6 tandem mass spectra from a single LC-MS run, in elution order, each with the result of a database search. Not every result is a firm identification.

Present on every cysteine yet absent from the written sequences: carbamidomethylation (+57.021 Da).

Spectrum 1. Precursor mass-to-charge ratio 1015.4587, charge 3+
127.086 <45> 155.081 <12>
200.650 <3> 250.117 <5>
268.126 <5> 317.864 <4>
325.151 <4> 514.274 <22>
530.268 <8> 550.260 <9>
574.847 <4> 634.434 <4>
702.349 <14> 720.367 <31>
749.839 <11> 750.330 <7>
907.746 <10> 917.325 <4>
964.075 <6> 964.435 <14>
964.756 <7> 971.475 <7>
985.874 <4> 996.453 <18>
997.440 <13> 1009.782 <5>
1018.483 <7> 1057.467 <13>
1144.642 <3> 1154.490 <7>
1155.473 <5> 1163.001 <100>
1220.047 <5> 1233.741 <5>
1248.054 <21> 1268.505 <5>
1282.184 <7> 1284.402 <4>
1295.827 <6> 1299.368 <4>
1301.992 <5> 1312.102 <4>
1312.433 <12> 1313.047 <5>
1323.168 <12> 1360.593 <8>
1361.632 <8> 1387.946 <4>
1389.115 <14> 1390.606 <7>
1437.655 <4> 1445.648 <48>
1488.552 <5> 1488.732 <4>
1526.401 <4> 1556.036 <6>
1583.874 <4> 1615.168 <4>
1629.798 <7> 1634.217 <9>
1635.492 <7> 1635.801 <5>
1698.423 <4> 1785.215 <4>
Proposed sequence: GPP(+15.99)GPQGLP(+15.99)GQP(+15.99)GTAGEP(+15.99)GRDGNP(+15.99)GSDGQPGR
Probability: 30%
Other contenders: GPP(+15.99)GPQGLP(+15.99)GQP(+15.99)GTAGEP(+15.99)GRDGNPGSDGQP(+15.99)GR 10%
Identified fragments, taking the likeliest candidate:
127.086 <45>(a2) 155.081 <12>(b2)
200.650 <3>(unknown) 250.117 <5>(b3-H2O)
268.126 <5>(b3) 317.864 <4>(unknown)
325.151 <4>(b4) 514.274 <22>(y5)
530.268 <8>(unknown) 550.260 <9>(b6)
574.847 <4>(unknown) 634.434 <4>(unknown)
702.349 <14>(b8-H2O) 720.367 <31>(b8)
749.839 <11>(y15²⁺) 750.330 <7>(unknown)
907.746 <10>(unknown) 917.325 <4>(unknown)
964.075 <6>(unknown) 964.435 <14>(unknown)
964.756 <7>(unknown) 971.475 <7>(unknown)
985.874 <4>(unknown) 996.453 <18>(y31³⁺)
997.440 <13>(unknown) 1009.782 <5>(precursor-NH3³⁺)
1018.483 <7>(b11) 1057.467 <13>(y11)
1144.642 <3>(unknown) 1154.490 <7>(y12-H2O)
1155.473 <5>(y12-NH3) 1163.001 <100>(y24²⁺)
1220.047 <5>(unknown) 1233.741 <5>(unknown)
1248.054 <21>(y26²⁺) 1268.505 <5>(unknown)
1282.184 <7>(unknown) 1284.402 <4>(unknown)
1295.827 <6>(unknown) 1299.368 <4>(unknown)
1301.992 <5>(unknown) 1312.102 <4>(y27²⁺)
1312.433 <12>(unknown) 1313.047 <5>(unknown)
1323.168 <12>(unknown) 1360.593 <8>(y28²⁺)
1361.632 <8>(unknown) 1387.946 <4>(unknown)
1389.115 <14>(y29²⁺) 1390.606 <7>(unknown)
1437.655 <4>(unknown) 1445.648 <48>(y30²⁺)
1488.552 <5>(unknown) 1488.732 <4>(unknown)
1526.401 <4>(unknown) 1556.036 <6>(unknown)
1583.874 <4>(unknown) 1615.168 <4>(unknown)
1629.798 <7>(unknown) 1634.217 <9>(unknown)
1635.492 <7>(unknown) 1635.801 <5>(unknown)
1698.423 <4>(unknown) 1785.215 <4>(unknown)

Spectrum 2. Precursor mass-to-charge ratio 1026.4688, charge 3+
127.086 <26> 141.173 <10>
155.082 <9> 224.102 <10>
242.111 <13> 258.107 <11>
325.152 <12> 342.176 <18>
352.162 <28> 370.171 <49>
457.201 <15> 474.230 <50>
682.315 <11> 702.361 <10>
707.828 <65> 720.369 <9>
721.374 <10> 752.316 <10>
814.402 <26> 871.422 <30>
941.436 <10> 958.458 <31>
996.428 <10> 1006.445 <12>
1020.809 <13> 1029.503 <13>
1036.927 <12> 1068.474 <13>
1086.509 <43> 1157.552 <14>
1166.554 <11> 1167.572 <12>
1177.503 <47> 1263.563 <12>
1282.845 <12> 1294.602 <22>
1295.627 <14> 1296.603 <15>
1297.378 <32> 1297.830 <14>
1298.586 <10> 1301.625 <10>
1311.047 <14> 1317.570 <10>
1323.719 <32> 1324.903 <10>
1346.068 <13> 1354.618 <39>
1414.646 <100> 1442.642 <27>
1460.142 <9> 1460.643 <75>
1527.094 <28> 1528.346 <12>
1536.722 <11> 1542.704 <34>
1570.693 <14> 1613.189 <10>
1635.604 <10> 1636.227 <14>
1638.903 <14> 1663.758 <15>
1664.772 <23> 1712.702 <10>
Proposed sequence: GPSGAP(+15.99)GPDGNKGEAGAVGAP(+15.99)GSAGASGP(+15.99)GGLP(+15.99)GER
Probability: 35%
Identified fragments:
127.086 <26>(a2) 141.173 <10>(unknown)
155.082 <9>(b2) 224.102 <10>(b3-H2O)
242.111 <13>(b3) 258.107 <11>(int. GEA)
325.152 <12>(unknown) 342.176 <18>(y7-H2O²⁺)
352.162 <28>(b5-H2O) 370.171 <49>(b5)
457.201 <15>(y4-NH3) 474.230 <50>(y4)
682.315 <11>(unknown) 702.361 <10>(unknown)
707.828 <65>(y16²⁺) 720.369 <9>(unknown)
721.374 <10>(unknown) 752.316 <10>(b9)
814.402 <26>(y8) 871.422 <30>(y9)
941.436 <10>(y10-NH3) 958.458 <31>(y10)
996.428 <10>(unknown) 1006.445 <12>(unknown)
1020.809 <13>(precursor-NH3³⁺) 1029.503 <13>(y11)
1036.927 <12>(unknown) 1068.474 <13>(unknown)
1086.509 <43>(y12) 1157.552 <14>(y13)
1166.554 <11>(unknown) 1167.572 <12>(unknown)
1177.503 <47>(unknown) 1263.563 <12>(unknown)
1282.845 <12>(unknown) 1294.602 <22>(unknown)
1295.627 <14>(unknown) 1296.603 <15>(unknown)
1297.378 <32>(unknown) 1297.830 <14>(unknown)
1298.586 <10>(unknown) 1301.625 <10>(unknown)
1311.047 <14>(unknown) 1317.570 <10>(unknown)
1323.719 <32>(unknown) 1324.903 <10>(unknown)
1346.068 <13>(unknown) 1354.618 <39>(y31²⁺)
1414.646 <100>(y16) 1442.642 <27>(unknown)
1460.142 <9>(unknown) 1460.643 <75>(unknown)
1527.094 <28>(unknown) 1528.346 <12>(unknown)
1536.722 <11>(unknown) 1542.704 <34>(y18)
1570.693 <14>(unknown) 1613.189 <10>(unknown)
1635.604 <10>(unknown) 1636.227 <14>(unknown)
1638.903 <14>(unknown) 1663.758 <15>(b20)
1664.772 <23>(b20 isotope) 1712.702 <10>(unknown)

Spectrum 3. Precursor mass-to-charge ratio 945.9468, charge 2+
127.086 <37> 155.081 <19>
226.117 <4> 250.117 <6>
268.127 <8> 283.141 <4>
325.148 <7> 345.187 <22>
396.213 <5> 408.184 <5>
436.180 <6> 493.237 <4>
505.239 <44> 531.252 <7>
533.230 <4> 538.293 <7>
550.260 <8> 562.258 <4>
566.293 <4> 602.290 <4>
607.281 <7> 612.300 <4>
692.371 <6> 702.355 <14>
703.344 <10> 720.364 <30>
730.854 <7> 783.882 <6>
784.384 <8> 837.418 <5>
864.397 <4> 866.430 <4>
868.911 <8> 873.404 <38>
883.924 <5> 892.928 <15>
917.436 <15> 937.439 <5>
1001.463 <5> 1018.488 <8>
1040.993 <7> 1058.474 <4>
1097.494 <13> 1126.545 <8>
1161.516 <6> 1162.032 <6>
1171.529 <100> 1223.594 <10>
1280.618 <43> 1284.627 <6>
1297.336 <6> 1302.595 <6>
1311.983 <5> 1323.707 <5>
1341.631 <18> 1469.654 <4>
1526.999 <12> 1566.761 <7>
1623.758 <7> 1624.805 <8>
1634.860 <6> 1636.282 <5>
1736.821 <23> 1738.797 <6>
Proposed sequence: GPP(+15.99)GPQGLP(+15.99)GQP(+15.99)GTAGEP(+15.99)GR
Probability: 75%
Identified fragments:
127.086 <37>(a2) 155.081 <19>(b2)
226.117 <4>(int. PQ) 250.117 <6>(b3-H2O)
268.127 <8>(b3) 283.141 <4>(int. GPQ)
325.148 <7>(b4) 345.187 <22>(y3)
396.213 <5>(unknown) 408.184 <5>(unknown)
436.180 <6>(unknown) 493.237 <4>(int. PP(+15.99)GPQ)
505.239 <44>(unknown) 531.252 <7>(y5)
533.230 <4>(b6-NH3) 538.293 <7>(unknown)
550.260 <8>(b6) 562.258 <4>(unknown)
566.293 <4>(int. P(+15.99)GPQGL) 602.290 <4>(y6)
607.281 <7>(b7) 612.300 <4>(unknown)
692.371 <6>(a8) 702.355 <14>(b8-H2O)
703.344 <10>(y7) 720.364 <30>(b8)
730.854 <7>(unknown) 783.882 <6>(y16²⁺)
784.384 <8>(y16²⁺ isotope) 837.418 <5>(unknown)
864.397 <4>(unknown) 866.430 <4>(unknown)
868.911 <8>(y18²⁺) 873.404 <38>(y9)
883.924 <5>(unknown) 892.928 <15>(unknown)
917.436 <15>(y19²⁺) 937.439 <5>(precursor-NH3²⁺)
1001.463 <5>(y10) 1018.488 <8>(b11)
1040.993 <7>(unknown) 1058.474 <4>(y11)
1097.494 <13>(unknown) 1126.545 <8>(unknown)
1161.516 <6>(unknown) 1162.032 <6>(unknown)
1171.529 <100>(y12) 1223.594 <10>(unknown)
1280.618 <43>(unknown) 1284.627 <6>(y13)
1297.336 <6>(unknown) 1302.595 <6>(unknown)
1311.983 <5>(unknown) 1323.707 <5>(unknown)
1341.631 <18>(y14) 1469.654 <4>(unknown)
1526.999 <12>(unknown) 1566.761 <7>(y16)
1623.758 <7>(y17) 1624.805 <8>(unknown)
1634.860 <6>(unknown) 1636.282 <5>(unknown)
1736.821 <23>(y18) 1738.797 <6>(unknown)

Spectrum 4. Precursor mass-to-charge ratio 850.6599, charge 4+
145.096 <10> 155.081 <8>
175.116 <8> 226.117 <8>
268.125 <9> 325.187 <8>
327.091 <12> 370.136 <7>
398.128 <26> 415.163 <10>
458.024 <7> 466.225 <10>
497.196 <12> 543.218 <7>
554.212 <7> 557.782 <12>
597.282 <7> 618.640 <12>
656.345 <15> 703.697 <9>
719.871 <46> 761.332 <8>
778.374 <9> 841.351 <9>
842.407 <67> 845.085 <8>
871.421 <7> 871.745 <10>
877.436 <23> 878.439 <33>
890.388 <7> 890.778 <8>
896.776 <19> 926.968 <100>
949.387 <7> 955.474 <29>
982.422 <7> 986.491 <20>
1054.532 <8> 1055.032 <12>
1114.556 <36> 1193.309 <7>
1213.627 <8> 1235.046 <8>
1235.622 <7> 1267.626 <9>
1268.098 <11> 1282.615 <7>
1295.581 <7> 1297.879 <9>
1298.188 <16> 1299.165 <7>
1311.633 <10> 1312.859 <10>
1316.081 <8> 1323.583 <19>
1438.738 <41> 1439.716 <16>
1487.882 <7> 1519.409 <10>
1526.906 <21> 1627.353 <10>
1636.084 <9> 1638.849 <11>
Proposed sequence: unknown

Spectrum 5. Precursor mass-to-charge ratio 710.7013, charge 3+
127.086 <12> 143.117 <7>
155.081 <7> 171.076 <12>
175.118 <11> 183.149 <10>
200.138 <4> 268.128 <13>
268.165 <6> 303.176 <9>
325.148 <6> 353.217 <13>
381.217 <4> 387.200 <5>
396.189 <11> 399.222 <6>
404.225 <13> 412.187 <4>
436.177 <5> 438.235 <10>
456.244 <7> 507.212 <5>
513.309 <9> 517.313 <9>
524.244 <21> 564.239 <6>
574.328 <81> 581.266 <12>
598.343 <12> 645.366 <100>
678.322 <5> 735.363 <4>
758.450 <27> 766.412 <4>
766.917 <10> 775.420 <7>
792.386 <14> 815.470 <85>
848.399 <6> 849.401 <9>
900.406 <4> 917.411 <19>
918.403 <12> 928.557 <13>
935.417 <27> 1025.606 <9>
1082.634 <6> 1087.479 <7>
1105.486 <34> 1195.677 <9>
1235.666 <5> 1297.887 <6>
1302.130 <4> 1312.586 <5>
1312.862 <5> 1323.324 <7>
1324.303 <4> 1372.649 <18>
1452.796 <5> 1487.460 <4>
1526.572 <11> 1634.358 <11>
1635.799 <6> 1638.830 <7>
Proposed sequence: GPP(+15.99)GAQGPP(+15.99)GSP(+15.99)GPLGIAGLTGAR
Probability: 70%
Other contenders: GP(+15.99)PGAQGPP(+15.99)GSP(+15.99)GPLGIAGLTGAR 5%
Identified fragments, taking the likeliest candidate:
127.086 <12>(a2) 143.117 <7>(unknown)
155.081 <7>(b2) 171.076 <12>(int. P(+15.99)G)
175.118 <11>(y1) 183.149 <10>(unknown)
200.138 <4>(unknown) 268.128 <13>(b3)
268.165 <6>(int. GPL) 303.176 <9>(y3)
325.148 <6>(b4) 353.217 <13>(unknown)
381.217 <4>(unknown) 387.200 <5>(y4-NH3)
396.189 <11>(b5) 399.222 <6>(unknown)
404.225 <13>(y4) 412.187 <4>(unknown)
436.177 <5>(unknown) 438.235 <10>(int. P(+15.99)GPLG)
456.244 <7>(unknown) 507.212 <5>(b6-NH3)
513.309 <9>(y11²⁺) 517.313 <9>(y5)
524.244 <21>(b6) 564.239 <6>(b7-NH3)
574.328 <81>(y6) 581.266 <12>(b7)
598.343 <12>(y13²⁺) 645.366 <100>(y7)
678.322 <5>(b8) 735.363 <4>(unknown)
758.450 <27>(y8) 766.412 <4>(y17-H2O²⁺)
766.917 <10>(unknown) 775.420 <7>(y17²⁺)
792.386 <14>(unknown) 815.470 <85>(y9)
848.399 <6>(b10) 849.401 <9>(unknown)
900.406 <4>(unknown) 917.411 <19>(b11-H2O)
918.403 <12>(b11-NH3) 928.557 <13>(y10)
935.417 <27>(b11) 1025.606 <9>(y11)
1082.634 <6>(y12) 1087.479 <7>(b13-H2O)
1105.486 <34>(b13) 1195.677 <9>(y13)
1235.666 <5>(unknown) 1297.887 <6>(unknown)
1302.130 <4>(unknown) 1312.586 <5>(unknown)
1312.862 <5>(unknown) 1323.324 <7>(unknown)
1324.303 <4>(unknown) 1372.649 <18>(b16)
1452.796 <5>(y16) 1487.460 <4>(unknown)
1526.572 <11>(unknown) 1634.358 <11>(unknown)
1635.799 <6>(unknown) 1638.830 <7>(unknown)

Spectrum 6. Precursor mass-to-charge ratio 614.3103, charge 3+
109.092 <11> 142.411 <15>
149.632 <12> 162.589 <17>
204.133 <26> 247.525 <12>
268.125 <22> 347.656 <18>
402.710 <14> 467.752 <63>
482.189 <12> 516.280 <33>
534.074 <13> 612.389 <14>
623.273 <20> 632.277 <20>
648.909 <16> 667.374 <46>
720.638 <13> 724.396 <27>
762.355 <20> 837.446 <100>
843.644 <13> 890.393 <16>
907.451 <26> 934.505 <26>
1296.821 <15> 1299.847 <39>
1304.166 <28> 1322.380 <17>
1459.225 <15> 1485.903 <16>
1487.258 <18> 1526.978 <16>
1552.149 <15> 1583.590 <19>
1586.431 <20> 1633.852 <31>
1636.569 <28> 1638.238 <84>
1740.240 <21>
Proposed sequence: VGPP(+15.99)GPSGNAGPP(+15.99)GPP(+15.99)GPVGK
Probability: 30%
Identified fragments:
109.092 <11>(unknown) 142.411 <15>(unknown)
149.632 <12>(unknown) 162.589 <17>(unknown)
204.133 <26>(y2) 247.525 <12>(unknown)
268.125 <22>(unknown) 347.656 <18>(unknown)
402.710 <14>(unknown) 467.752 <63>(y10²⁺)
482.189 <12>(unknown) 516.280 <33>(unknown)
534.074 <13>(unknown) 612.389 <14>(unknown)
623.273 <20>(unknown) 632.277 <20>(unknown)
648.909 <16>(unknown) 667.374 <46>(y7)
720.638 <13>(unknown) 724.396 <27>(y8)
762.355 <20>(unknown) 837.446 <100>(y9)
843.644 <13>(unknown) 890.393 <16>(b11-NH3)
907.451 <26>(unknown) 934.505 <26>(y10)
1296.821 <15>(unknown) 1299.847 <39>(unknown)
1304.166 <28>(unknown) 1322.380 <17>(unknown)
1459.225 <15>(unknown) 1485.903 <16>(unknown)
1487.258 <18>(unknown) 1526.978 <16>(unknown)
1552.149 <15>(unknown) 1583.590 <19>(unknown)
1586.431 <20>(unknown) 1633.852 <31>(unknown)
1636.569 <28>(unknown) 1638.238 <84>(unknown)
1740.240 <21>(unknown)

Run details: The proteins were cleaved with trypsin. Instrument for these spectra: LTQ Orbitrap Velos.